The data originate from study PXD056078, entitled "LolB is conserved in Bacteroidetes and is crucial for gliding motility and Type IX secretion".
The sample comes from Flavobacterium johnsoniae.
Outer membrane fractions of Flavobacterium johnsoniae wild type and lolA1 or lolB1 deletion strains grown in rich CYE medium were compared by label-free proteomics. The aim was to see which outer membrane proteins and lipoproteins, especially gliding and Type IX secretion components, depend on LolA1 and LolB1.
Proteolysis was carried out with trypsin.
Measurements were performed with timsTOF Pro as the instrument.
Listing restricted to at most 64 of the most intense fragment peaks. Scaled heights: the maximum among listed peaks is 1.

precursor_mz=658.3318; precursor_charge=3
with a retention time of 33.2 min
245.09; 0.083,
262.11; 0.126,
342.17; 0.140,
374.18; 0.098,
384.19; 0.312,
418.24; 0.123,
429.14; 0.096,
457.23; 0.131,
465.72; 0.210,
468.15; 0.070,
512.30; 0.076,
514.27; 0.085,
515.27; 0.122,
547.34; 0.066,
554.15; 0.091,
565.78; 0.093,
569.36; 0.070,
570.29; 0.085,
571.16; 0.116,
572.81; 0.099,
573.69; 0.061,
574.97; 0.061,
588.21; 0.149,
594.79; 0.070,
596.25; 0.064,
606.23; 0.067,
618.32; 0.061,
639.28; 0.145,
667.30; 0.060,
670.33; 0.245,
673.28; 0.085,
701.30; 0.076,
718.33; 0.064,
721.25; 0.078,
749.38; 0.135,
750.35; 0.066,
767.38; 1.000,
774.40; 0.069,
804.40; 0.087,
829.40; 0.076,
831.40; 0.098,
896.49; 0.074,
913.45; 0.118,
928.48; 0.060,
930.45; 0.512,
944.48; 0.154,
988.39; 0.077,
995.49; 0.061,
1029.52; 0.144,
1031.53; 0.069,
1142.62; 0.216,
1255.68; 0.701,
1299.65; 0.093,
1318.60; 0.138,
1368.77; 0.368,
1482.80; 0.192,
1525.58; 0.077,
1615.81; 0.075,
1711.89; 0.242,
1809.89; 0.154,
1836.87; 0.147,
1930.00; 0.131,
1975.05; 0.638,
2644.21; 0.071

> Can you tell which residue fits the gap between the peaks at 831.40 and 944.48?
The spacing comes out at 113.08. That corresponds to leucine or isoleucine (L/I), residue mass 113.08.

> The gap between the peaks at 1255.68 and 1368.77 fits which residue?
Here the gap is 113.09, a match for leucine or isoleucine (L/I) with its residue mass of 113.08.

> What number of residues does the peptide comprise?
The peptide has 16 residues.

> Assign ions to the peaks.
- 418.24: y3
- 670.33: y5
- 767.38: y6
- 384.19: y6++
- 930.45: y7
- 465.72: y7++
- 1029.52: y8
- 515.27: y8++
- 1255.68: y10
- 1368.77: y11
- 1482.80: y12
- 1711.89: y14
- 913.45: y15++
- 262.11: b2
- 718.33: b6
- 831.40: b7
- 944.48: b8
- 749.38: y6-H2O
- 750.35: y6-NH3
- 245.09: b2-NH3
- 588.21: b5-NH3
- 342.17: internal NNI

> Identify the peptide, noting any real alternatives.
FNDNNIILVYPHDDRK
How sure: 99%

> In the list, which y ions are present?
y3, y5, y6, y7, y8, y10, y11, y12, y14 and y15.

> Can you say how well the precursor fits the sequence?
The expected m/z is 658.3340, making the error -3.4 ppm.

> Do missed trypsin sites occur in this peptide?
1, namely after R15.

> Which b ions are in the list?
b2, b6, b7 and b8.